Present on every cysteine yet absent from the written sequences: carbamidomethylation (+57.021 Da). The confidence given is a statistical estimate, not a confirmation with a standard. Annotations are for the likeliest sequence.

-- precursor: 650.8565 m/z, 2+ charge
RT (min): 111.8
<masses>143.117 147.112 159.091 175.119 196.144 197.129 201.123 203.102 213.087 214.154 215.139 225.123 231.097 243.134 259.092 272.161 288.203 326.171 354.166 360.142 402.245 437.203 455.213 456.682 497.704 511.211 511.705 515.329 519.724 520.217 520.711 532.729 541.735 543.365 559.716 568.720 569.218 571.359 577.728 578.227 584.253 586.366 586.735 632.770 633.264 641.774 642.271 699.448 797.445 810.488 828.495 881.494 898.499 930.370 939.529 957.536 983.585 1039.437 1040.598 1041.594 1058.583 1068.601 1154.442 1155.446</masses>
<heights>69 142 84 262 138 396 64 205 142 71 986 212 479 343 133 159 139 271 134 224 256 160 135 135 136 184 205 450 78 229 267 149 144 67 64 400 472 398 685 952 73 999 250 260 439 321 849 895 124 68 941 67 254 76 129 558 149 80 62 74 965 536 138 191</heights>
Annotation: 175.119 [y1+]; 203.102 [int(TE-CO)]; 213.087 [int(TE-H2O)]; 215.139 [a2+]; 225.123 [b2-H2O+]; 231.097 [int(TE)]; 243.134 [b2+]; 259.092 [int(EE)]; 288.203 [y2+]; 326.171 [b3-H2O+]; 360.142 [int(TEE)]; 402.245 [y3+]; 455.213 [b4-H2O+]; 515.329 [y4+]; 584.253 [b5-H2O+]; 586.366 [y5+]; 699.448 [y6+]; 810.488 [y7-H2O+]; 828.495 [y7+]; 939.529 [y8-H2O+]; 957.536 [y8+]; 1058.583 [y9+]
Putative peptide: EITEELALNIR
Conf.: 0.99
Modifications: none
Chemical formula: C56H97N15O20
Calculated mass: 1299.7034 Da
Backbone bonds with an ion: 9 of 10
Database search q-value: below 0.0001
From protein: 8-oxo-dGTP diphosphatase (mutT, Q6ML06)
Order not shown by the fragments: E1-I2

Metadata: Sample details: organism: Bdellovibrio bacteriovorus; material: cells; extract: whole cell extract; method: Q Exactive, HCD, 120 min gradient. Digested with trypsin. Dissociation method: HCD.